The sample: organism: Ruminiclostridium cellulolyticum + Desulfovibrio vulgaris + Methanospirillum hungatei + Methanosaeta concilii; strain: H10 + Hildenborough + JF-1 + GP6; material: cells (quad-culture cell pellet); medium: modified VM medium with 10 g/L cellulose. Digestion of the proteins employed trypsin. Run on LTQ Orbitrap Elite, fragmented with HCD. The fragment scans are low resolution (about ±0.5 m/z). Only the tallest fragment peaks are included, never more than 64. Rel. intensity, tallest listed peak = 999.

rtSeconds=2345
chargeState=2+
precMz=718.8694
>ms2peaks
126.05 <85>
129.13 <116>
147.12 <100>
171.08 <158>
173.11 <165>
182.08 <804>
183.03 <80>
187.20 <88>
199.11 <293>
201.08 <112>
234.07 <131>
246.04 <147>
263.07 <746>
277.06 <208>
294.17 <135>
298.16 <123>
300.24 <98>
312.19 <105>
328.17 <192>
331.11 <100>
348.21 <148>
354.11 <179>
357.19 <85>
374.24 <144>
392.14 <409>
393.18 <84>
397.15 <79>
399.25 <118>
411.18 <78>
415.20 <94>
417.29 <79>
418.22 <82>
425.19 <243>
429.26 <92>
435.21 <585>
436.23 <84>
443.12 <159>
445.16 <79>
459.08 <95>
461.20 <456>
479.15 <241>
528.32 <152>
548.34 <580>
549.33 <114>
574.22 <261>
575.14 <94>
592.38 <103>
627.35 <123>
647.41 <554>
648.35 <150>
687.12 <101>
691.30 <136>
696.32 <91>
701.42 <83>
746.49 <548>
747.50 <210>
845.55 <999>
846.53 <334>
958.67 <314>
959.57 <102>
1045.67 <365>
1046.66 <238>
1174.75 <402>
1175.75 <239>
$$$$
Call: DM(+15.99)ESIVVVLSNSK (confidence 0.99)
PTMs: oxidation on M2; Chemical formula: C60H105N15O23S; Calculated monoisotopic mass: 1435.7228 Da; Intensity explained: 65%; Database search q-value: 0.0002; From protein: Peptidase S1 and S6 chymotrypsin/Hap (Ccel_1938, B8I3E3); Organism: Ruminiclostridium cellulolyticum; Neutral mass: 1435.724 Da; Stretches of unproven order: D1-M2
Annotation:
* 147.12 = y(1)
* 234.07 = y(2)
* 348.21 = y(3)
* 435.21 = y(4)
* 548.34 = y(5)
* 647.41 = y(6)
* 746.49 = y(7)
* 845.55 = y(8)
* 958.67 = y(9)
* 1045.67 = y(10)
* 1174.75 = y(11)
* 263.07 = b(2)
* 392.14 = b(3)
* 479.15 = b(4)
* 592.38 = b(5)
* 691.30 = b(6)
* 129.13 = y(1)-H2O
* 417.29 = y(4)-H2O
* 418.22 = y(4)-NH3
* 461.20 = b(4)-H2O
* 574.22 = b(5)-H2O
* 393.18 = b(3) isotope
* 436.23 = y(4) isotope
* 549.33 = y(5) isotope
* 575.14 = b(5)-H2O isotope
* 648.35 = y(6) isotope
* 747.50 = y(7) isotope
* 846.53 = y(8) isotope
* 959.57 = y(9) isotope
* 1046.66 = y(10) isotope
* 1175.75 = y(11) isotope